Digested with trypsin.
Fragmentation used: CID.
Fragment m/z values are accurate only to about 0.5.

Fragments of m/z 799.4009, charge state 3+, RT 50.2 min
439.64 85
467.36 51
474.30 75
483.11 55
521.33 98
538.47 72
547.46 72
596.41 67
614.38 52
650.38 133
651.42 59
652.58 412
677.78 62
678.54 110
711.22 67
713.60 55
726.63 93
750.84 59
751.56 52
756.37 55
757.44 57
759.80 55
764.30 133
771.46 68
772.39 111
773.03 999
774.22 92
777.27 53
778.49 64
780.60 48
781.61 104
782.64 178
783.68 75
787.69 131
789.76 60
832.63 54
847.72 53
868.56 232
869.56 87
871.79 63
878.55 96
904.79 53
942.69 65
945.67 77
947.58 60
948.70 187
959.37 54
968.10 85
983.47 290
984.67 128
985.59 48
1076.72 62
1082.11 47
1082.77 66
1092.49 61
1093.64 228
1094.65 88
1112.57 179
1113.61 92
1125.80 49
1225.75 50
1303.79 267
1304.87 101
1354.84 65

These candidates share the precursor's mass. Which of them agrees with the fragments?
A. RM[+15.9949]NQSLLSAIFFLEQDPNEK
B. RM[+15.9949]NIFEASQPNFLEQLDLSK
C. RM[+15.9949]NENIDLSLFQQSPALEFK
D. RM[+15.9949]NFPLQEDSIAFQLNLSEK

Answer: B
Number of matched b and y ions: 1 for A, 18 for B, 4 for C and 3 for D.

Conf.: confident
Fragment annotation: 832.63: y7, 945.67: y8, 1303.79: y11, 652.58: y11++, 678.54: b5, 878.55: b7, 1093.64: b9, 726.63: b12++, 847.72: b14++, 968.10: b16++, 1082.11: b18++, 1125.80: b19++, 947.58: b8-H2O, 1094.65: b9 iso1, 1304.87: y11 iso1